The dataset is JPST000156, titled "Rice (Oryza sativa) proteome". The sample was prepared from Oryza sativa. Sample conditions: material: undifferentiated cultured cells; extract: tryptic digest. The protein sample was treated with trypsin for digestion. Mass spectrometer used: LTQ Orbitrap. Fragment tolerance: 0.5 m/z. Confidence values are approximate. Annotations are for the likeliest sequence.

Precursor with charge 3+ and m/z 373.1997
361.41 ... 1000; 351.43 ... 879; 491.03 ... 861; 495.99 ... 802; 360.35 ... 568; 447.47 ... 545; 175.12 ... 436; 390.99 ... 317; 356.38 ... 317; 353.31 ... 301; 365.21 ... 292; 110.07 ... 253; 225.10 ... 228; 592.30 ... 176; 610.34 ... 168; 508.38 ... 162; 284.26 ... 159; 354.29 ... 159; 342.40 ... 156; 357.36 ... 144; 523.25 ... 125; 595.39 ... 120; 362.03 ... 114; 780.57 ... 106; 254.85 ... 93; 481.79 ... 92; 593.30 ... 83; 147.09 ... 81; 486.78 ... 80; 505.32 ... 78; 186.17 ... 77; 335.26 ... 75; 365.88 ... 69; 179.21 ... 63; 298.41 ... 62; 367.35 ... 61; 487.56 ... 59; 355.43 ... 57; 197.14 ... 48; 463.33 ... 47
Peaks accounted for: [(175.12, "y1 +R"), (186.17, "y3++ +PV"), (508.38, "y4 +H"), (595.39, "y5 +S"), (298.41, "y5++"), (780.57, "y7 +GQ"), (390.99, "y7++"), (447.47, "y8++ +L"), (491.03, "y9++ +S"), (225.10, "b2 +HS"), (523.25, "b5 +LGQ"), (610.34, "b6 +S"), (353.31, "y3-H2O"), (481.79, "y9-H2O++"), (505.32, "b5-H2O"), (592.30, "b6-H2O"), (365.21, "b7-H2O++"), (463.33, "b9-H2O++"), (197.14, "a2"), (254.85, "y4++ or y7-H2O+++"), (110.07, "imm. H"), (593.30, "b6-H2O isotope")]
ID: HSLGQSHPVR - 70% or HSIGQSHPVR - 30%